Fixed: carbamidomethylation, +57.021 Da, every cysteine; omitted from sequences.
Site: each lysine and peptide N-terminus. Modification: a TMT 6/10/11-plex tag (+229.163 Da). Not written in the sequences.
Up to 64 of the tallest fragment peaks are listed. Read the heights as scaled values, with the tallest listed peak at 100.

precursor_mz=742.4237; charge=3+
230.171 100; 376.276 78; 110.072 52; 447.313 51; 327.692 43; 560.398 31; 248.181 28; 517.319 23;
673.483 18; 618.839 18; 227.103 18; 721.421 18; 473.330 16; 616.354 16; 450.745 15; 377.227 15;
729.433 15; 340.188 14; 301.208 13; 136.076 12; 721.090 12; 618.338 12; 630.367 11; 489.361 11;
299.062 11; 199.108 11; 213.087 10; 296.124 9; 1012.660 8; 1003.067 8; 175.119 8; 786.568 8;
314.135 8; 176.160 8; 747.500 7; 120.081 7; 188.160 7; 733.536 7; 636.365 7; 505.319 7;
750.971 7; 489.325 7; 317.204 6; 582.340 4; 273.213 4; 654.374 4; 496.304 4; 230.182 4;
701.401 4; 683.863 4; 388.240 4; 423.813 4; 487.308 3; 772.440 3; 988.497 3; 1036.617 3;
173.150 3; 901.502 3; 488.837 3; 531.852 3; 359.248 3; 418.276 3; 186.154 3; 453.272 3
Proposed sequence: unidentified
Precursor neutral mass: 2224.249 Da

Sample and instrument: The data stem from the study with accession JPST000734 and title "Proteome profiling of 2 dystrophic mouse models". Organism: Mus musculus. The sample: strain: C57BL/6 background; material: tibialis anterior muscle; health: mixed: healthy and Duchenne muscular dystrophy models; time: 16 weeks of age; multiplexed genotypes: wild type, mdx, mdx52 (3 mice each); fraction: IEF fraction 70. Protease: trypsin. MS instrument: Q Exactive | fragmentation: HCD.